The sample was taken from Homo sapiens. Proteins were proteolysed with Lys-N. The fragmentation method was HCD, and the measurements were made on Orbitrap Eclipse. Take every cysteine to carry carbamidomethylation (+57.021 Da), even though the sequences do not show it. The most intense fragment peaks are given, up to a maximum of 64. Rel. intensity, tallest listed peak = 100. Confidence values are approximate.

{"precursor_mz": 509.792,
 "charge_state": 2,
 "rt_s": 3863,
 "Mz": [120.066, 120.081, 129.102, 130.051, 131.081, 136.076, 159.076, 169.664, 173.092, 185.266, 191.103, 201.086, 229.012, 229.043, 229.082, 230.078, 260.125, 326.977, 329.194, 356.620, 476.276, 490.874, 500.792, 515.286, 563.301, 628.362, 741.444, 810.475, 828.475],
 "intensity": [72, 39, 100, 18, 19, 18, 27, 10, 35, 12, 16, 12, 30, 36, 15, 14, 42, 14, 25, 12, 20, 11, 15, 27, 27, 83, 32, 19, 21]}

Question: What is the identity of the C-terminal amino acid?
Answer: Residue: threonine (T).

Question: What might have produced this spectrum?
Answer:
* KALSDLISAT - confident

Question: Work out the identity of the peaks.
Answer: 120.066 [y1]; 191.103 [y2]; 515.286 [b5]; 628.362 [b6]; 741.444 [b7]; 828.475 [b8]; 173.092 [y2-H2O]; 260.125 [y3-H2O]; 810.475 [b8-H2O]; 500.792 [parent-H2O++]; 131.081 [int SA-CO]; 159.076 [int SA]

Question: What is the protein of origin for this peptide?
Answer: Talin-2 (TLN2, Q9Y4G6), residues 2090 to 2099.